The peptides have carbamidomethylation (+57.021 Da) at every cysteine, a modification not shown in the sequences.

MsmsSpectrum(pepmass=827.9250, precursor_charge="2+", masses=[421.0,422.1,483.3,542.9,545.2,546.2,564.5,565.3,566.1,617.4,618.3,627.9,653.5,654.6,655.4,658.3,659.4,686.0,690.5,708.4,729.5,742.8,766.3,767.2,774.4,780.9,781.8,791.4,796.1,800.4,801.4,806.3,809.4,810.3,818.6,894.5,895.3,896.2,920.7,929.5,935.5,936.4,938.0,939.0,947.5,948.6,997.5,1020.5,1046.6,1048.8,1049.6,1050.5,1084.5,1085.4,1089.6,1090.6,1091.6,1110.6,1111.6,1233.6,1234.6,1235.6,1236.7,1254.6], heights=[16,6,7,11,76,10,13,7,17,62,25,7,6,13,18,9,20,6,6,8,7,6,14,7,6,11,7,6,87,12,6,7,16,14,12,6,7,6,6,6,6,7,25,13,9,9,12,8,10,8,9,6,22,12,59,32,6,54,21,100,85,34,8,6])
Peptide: GMIVAVHM[+15.9949]AAIPGTDR [0.90]
Modified residues: oxidation on M8
Monoisotopic mass: 1653.8331 Da
Mass error: +1.4 ppm
Matched intensity: 25%
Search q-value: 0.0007
Protein's organism: Chlamydomonas reinhardtii
Order not fixed by the main ion series: G1-V4, A5-V6, P12-R16
Fragment assignments: y10++ = 542.9 | y5 = 545.2 | y5 M+1 = 546.2 | y12++ = 627.9 | y6 = 658.3 | b7-H2O = 690.5 | b7 = 708.4 | y7 = 729.5 | y8 = 800.4 | y8 M+1 = 801.4 | y9-H2O = 929.5 | y9 = 947.5 | b10 = 997.5 | y10 = 1084.5 | y10 M+1 = 1085.4 | b11 = 1110.6 | b11 M+1 = 1111.6 | y12 = 1254.6

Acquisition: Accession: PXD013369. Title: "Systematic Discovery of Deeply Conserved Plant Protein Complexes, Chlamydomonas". Sample organism: Chlamydomonas reinhardtii. The sample: run type: fraction series; strain: UTEX 2337 (cell wall-less); material: whole cells; extract: nuclear extract (CelLytic PN kit); method: size exclusion fractionation (BioSep-SEC-s4000), Orbitrap Fusion; fraction: 14. Enzyme: trypsin. The fragment scans are low resolution (about ±0.5 m/z).